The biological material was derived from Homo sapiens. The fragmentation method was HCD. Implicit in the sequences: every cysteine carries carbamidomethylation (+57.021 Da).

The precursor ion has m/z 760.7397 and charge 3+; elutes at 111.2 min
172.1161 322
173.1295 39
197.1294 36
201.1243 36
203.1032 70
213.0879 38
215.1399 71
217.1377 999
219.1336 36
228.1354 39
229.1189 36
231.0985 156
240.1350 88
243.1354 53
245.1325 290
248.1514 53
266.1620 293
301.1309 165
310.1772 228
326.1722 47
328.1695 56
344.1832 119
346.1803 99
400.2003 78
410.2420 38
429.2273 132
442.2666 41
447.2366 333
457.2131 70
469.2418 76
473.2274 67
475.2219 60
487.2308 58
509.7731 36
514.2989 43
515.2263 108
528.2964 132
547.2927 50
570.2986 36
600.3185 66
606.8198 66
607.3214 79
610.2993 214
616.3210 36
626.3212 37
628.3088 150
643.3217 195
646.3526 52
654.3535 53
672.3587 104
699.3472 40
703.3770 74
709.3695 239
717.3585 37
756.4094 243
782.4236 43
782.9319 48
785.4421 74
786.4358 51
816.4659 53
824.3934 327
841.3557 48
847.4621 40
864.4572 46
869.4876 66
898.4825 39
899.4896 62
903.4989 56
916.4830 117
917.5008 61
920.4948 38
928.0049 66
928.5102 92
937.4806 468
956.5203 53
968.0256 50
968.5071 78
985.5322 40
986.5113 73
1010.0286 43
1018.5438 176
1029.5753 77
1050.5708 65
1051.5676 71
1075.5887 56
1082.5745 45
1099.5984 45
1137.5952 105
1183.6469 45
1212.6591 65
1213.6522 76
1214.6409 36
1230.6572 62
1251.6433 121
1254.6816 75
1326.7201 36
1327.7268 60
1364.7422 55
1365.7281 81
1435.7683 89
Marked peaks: y2 310.1772 | y3 447.2366 | y4 610.2993 | y5 709.3695 | y6 824.3934 | y7 937.4806 | y7^2+ 469.2418 | y8 1050.5708 | y9 1137.5952 | y10 1251.6433 | y10^2+ 626.3212 | y11 1364.7422 | y12 1435.7683 | y13^2+ 782.4236 | y15^2+ 903.4989 | y16^2+ 968.0256 | y17^2+ 1018.5438 | b2 245.1325 | b3 346.1803 | b4 475.2219 | b6 717.3585 | b8 916.4830 | b9 1029.5753 | b11 1230.6572 | b12^2+ 672.3587 | b14^2+ 786.4358 | b16^2+ 917.5008 | y3-18 429.2273 | y17-17^2+ 1010.0286 | b3-18 328.1695 | b4-18 457.2131 | b5-18 570.2986 | b6-18 699.3472 | b8-18 898.4825 | b11-18^2+ 606.8198 | b11-17^2+ 607.3214 | b12-17 1326.7201 | a2 217.1377 | int. SI-28 173.1295 | int. LT-18 197.1294 | int. SI 201.1243 | int. TE-28 203.1032 | int. TE-18 213.0879 | int. LT 215.1399 | int. LN 228.1354 | int. ID 229.1189 | int. TE 231.0985 | int. EL 243.1354 | int. HK 266.1620 | int. YH 301.1309 | int. LTE-18 326.1722 | int. LTE 344.1832 | int. VYH 400.2003 | int. LEKA 442.2666 | int. TELE 473.2274 | int. DVYH 515.2263 | int. VYHK 528.2964 | y13^2+ iso1 782.9319 | y8 iso1 1051.5676
Rank 1: MLTELEKALNSIIDVYHKY (confidence 99%)
Chemical formula: C104H166N24O31S | Theoretical neutral mass: 2279.1872 Da | Precursor mass error: +4.4 ppm | Share of listed intensity explained: 70% | Bonds covered: 15 of 18 | From protein: Protein S100-A8 (S100A8, P05109) | Position in protein: 1-19 | Protein's organism: Homo sapiens | Observed mass: 2279.197 Da